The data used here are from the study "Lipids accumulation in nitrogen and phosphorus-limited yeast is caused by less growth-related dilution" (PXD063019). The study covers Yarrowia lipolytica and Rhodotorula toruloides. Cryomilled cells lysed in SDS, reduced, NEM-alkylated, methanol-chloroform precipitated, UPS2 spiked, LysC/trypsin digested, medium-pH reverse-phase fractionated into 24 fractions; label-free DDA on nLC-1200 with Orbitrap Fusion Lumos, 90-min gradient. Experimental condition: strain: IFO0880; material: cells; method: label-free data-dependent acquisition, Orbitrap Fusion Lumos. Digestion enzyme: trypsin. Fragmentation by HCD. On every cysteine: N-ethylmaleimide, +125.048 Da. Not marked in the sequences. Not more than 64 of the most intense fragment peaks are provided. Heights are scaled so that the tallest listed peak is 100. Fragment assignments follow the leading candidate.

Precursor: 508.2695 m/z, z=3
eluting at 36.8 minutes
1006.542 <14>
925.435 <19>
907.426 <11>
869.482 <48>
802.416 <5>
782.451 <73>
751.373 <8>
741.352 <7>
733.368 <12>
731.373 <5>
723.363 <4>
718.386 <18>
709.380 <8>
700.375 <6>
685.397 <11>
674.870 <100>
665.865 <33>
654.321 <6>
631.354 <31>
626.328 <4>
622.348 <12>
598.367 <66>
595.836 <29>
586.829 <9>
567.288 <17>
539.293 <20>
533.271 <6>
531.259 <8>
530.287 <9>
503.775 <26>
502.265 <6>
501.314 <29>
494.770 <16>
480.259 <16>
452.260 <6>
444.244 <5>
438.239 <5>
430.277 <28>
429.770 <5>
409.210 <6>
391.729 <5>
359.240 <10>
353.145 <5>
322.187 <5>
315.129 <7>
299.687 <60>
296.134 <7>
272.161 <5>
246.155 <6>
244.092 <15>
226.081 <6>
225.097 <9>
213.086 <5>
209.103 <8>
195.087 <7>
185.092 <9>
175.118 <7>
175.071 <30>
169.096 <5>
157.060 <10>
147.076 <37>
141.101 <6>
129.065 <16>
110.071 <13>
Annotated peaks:
- y1 +R, 175.12
- y2 +A, 246.16
- y3 +L, 359.24
- y4 +A, 430.28
- y5 +A, 501.31
- y6 +P, 598.37
- y6^2, 299.69
- y7 +S, 685.40
- y8 +P, 782.45
- y8^2, 391.73
- y9 +S, 869.48
- y10 +H, 1006.54
- y10^2, 503.78
- y11^2 +A, 539.29
- y12^2 +L, 595.84
- y13^2 +A, 631.35
- y14^2 +S, 674.87
- y15^2 +S, 718.39
- b2 +SS, 175.07
- b7, 654.32
- b8 +S, 741.35
- b10 +PS, 925.44
- y10-H2O^2, 494.77
- y11-H2O^2, 530.29
- y12-H2O^2, 586.83
- y13-H2O^2, 622.35
- y14-H2O^2, 665.87
- y15-H2O^2, 709.38
- b2-H2O, 157.06
- b3-H2O, 244.09
- b4-H2O, 315.13
- b10-H2O, 907.43
- a2, 147.08
- a7, 626.33
- precursor-H2O^3, 502.27
- internal-PA-CO, 141.10
- internal-PA, 169.10
- internal-SP, 185.09
- internal-AH, 209.10
- internal-HS, 225.10
- internal-SAL, 272.16
- internal-AHS, 296.13
- internal-LAH, 322.19
- imm(H), 110.07
Hits:
#1 SSSALAHSPSPAALAR, almost certain
PTMs: none; Calculated mass: 1521.7900 Da; Precursor mass error: -2.2 ppm; Bonds covered: 15 of 15; Protein: 5-aminolevulinate synthase (FGENESH: predicted gene_1.272, A0A0K3CB84); Protein positions: 86-101; Organism: Rhodotorula toruloides; Precursor neutral mass: 1521.787 Da; Order not fixed by the main ion series: none